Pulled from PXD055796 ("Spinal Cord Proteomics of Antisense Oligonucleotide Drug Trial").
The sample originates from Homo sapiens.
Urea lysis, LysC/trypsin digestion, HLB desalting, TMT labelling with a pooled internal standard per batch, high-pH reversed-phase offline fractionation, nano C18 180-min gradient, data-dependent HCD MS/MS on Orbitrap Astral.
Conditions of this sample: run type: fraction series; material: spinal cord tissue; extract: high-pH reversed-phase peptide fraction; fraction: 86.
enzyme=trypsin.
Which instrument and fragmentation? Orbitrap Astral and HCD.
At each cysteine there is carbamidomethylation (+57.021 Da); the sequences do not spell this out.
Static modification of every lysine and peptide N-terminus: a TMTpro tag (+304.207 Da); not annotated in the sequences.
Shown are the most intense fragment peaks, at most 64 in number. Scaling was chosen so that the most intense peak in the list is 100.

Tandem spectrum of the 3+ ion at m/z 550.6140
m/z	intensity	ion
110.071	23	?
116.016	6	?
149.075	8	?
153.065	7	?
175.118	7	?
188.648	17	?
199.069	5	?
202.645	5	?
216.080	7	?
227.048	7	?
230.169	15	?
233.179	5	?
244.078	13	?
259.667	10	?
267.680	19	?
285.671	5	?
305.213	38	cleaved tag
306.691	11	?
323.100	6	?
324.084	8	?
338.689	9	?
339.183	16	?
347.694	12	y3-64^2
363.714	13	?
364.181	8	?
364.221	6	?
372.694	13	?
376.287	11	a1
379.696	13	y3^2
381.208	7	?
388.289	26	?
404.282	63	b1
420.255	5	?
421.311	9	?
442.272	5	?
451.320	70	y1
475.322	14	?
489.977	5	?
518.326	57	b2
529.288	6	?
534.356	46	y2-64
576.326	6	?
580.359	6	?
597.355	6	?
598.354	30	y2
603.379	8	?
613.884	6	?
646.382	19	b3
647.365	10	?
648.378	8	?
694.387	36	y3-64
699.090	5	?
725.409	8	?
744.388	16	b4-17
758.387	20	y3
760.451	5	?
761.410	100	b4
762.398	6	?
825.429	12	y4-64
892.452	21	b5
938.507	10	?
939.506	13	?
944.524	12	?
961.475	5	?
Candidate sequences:
  VNQDMCM[Oxidation]K: confident, 99%
Modifications: oxidation on M7
Precursor mass error: -1.8 ppm
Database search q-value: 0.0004
From protein: Lambda-crystallin homolog (CRYL1, Q9Y2S2)
Protein positions: 280-287
Taxon: Homo sapiens
Precursor neutral mass: 1648.820 Da
Order not shown by the fragments: none